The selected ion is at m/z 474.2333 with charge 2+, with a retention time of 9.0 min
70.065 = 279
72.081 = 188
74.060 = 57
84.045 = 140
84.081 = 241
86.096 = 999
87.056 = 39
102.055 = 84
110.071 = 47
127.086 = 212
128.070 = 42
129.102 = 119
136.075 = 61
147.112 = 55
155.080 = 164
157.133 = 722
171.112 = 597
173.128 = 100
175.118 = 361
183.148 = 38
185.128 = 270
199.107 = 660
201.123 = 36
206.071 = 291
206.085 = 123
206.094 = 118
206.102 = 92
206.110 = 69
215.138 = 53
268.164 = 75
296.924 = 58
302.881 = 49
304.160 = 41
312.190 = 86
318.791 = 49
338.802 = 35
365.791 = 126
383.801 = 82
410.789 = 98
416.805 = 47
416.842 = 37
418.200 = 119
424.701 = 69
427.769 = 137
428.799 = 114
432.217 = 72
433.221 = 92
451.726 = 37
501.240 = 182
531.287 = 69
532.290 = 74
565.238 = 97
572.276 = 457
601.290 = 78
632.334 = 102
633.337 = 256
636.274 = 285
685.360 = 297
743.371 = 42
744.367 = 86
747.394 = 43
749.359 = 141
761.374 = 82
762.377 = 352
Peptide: [+26.0157]-TALAM[+15.9949]GADR [80%]
Measured neutral mass: 946.452 Da
Ions assigned: 74.060 is imm(T) | 86.096 is imm(L/I) | 128.070 is b1 | 171.112 is a2 | 175.118 is y1 | 199.107 is b2 | 312.190 is b3 | 418.200 is y4 | 501.240 is y5-CH4SO | 565.238 is y5 | 572.276 is y6-CH4SO | 636.274 is y6 | 685.360 is y7-CH4SO | 749.359 is y7

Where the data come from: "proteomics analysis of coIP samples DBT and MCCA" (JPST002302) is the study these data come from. Sample source (organism): Mus musculus. Sample details: genotype: wild type; treatment: anti-DBT antibody pull-down. The peptides come from proteins digested with trypsin. Precursors were fragmented using HCD; instrument: Q Exactive.